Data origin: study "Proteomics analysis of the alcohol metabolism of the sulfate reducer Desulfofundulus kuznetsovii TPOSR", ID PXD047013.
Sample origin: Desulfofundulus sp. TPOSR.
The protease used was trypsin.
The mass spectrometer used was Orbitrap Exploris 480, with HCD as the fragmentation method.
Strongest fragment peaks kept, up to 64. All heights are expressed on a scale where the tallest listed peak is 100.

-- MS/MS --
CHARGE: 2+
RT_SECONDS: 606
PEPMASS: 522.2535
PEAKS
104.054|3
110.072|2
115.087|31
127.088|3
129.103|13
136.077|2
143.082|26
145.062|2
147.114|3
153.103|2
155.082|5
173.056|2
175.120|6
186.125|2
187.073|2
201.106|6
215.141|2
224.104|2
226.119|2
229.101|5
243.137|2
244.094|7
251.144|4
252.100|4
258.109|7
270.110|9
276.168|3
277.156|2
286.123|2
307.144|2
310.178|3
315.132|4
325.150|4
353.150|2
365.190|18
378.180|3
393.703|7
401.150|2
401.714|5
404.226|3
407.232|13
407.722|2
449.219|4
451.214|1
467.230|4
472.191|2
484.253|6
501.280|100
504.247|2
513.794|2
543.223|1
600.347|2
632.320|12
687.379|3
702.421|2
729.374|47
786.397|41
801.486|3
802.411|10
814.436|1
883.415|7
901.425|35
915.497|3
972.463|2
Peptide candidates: {"AADGPMPQTR": "99%"}
Modifications: none
Theoretical neutral mass: 1042.4866 Da
Error: +5.6 ppm
Share of listed intensity explained: 78%
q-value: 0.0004
Measured neutral mass: 1042.492 Da
Stretches of unproven order: none
Peak identities: 175.120 -> y1 | 276.168 -> y2 | 404.226 -> y3 | 501.280 -> y4 | 632.320 -> y5 | 729.374 -> y6 | 365.190 -> y6^2 | 786.397 -> y7 | 393.703 -> y7^2 | 901.425 -> y8 | 451.214 -> y8^2 | 972.463 -> y9 | 143.082 -> b2 | 258.109 -> b3 | 315.132 -> b4 | 543.223 -> b6 | 484.253 -> y4-NH3 | 883.415 -> y8-H2O | 115.087 -> a2 | 127.088 -> internal GP-CO | 145.062 -> internal DG-CO | 155.082 -> internal GP | 173.056 -> internal DG | 187.073 -> internal AD | 201.106 -> internal PM-CO | 226.119 -> internal PQ | 229.101 -> internal PM | 244.094 -> internal ADG | 270.110 -> internal DGP | 286.123 -> internal GPM | 401.150 -> internal DGPM | 104.054 -> immonium M